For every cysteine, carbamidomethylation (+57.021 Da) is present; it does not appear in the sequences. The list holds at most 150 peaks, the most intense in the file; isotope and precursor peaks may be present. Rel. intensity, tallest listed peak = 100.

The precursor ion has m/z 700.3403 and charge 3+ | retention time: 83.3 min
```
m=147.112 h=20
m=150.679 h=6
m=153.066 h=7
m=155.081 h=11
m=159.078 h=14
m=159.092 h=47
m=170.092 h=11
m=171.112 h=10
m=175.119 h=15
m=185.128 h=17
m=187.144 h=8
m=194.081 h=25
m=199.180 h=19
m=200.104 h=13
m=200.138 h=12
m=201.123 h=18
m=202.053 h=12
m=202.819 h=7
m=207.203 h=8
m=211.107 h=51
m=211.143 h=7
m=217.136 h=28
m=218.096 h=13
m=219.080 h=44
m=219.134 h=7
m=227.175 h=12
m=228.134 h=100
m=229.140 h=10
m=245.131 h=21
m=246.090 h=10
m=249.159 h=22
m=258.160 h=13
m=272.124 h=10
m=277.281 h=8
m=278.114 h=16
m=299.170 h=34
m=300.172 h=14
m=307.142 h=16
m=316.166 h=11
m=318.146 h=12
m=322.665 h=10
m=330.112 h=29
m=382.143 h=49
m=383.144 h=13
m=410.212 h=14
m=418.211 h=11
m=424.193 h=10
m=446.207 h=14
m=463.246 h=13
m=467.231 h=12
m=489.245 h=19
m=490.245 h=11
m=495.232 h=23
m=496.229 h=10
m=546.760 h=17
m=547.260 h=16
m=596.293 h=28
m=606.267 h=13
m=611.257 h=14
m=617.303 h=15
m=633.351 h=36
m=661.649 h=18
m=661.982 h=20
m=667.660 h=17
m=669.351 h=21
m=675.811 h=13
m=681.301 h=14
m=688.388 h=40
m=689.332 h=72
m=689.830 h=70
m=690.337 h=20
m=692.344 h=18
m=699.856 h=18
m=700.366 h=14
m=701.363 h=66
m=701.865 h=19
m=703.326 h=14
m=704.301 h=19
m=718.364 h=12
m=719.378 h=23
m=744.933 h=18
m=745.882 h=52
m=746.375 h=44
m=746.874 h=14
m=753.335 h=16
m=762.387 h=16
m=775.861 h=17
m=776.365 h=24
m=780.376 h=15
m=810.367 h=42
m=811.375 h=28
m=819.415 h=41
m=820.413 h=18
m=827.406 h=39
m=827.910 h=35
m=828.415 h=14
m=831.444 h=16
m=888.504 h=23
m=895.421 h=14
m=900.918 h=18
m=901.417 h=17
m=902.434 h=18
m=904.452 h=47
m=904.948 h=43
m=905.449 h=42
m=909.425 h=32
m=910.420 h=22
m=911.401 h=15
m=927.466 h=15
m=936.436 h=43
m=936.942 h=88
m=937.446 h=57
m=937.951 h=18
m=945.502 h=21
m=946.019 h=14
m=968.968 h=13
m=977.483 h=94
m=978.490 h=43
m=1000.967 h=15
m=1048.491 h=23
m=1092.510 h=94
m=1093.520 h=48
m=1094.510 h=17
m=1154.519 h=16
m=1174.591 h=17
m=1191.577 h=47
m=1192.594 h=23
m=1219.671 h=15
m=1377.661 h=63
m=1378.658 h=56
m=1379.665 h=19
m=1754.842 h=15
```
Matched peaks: 147.112 (y1 +K); 307.142 (y2 +C); 463.246 (y3 +R); 633.351 (y5 +GL); 762.387 (y6 +E); 819.415 (y7 +G); 410.212 (y7(2+)); 977.483 (y9 +GT); 489.245 (y9(2+)); 1092.510 (y10 +D); 546.760 (y10(2+)); 1191.577 (y11 +V); 596.293 (y11(2+)); 1377.661 (y12 +W); 689.332 (y12(2+)); 745.882 (y13(2+) +I); 827.406 (y14(2+) +Y); 900.918 (y15(2+) +M(+15.99)); 936.436 (y16(2+) +A); 228.134 (b2 +VQ); 299.170 (b3 +A); 446.207 (b4 +M(+15.99)); 211.107 (b2-17); 200.138 (a2); 418.211 (a4); 159.078 (int GT); 171.112 (int GL); 200.104 (int QA); 219.080 (int AM(+15.99)); 272.124 (int VDG); 300.172 (int IW); 382.143 (int AM(+15.99)Y); 424.193 (int M(+15.99)YI); 159.092 (Imm-W); 229.140 (b2 13C); 383.144 (int AM(+15.99)Y 13C); 547.260 (y10(2+) 13C); 689.830 (y12(2+) 13C); 690.337 (y12(2+) 13C2); 820.413 (y7 13C); 827.910 (y14(2+) 13C); 828.415 (y14(2+) 13C2); 901.417 (y15(2+) 13C); 936.942 (y16(2+) 13C); 937.446 (y16(2+) 13C2); 937.951 (y16(2+) 13C3); 978.490 (y9 13C); 1093.520 (y10 13C); 1378.658 (y12 13C); 1379.665 (y12 13C2)
Proposed sequence: VQAM(+15.99)YIWVDGTGEGLRCK - 0.99
Calculated mass: 2097.9976 Da; Precursor error: +0.7 ppm; Matched intensity: 53%; Protein's organism: Mus musculus; Measured neutral mass: 2097.999 Da

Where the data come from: The sample comes from Mus musculus. Recorded for this sample: material: retina; genotype: wild type; health: healthy; time: postnatal day 38; setting: dark rearing to postnatal day 28, then cyclic light rearing for 9 days; sex: female. Digestion was done with trypsin. The spectra come from Q Exactive, and fragmentation was by HCD.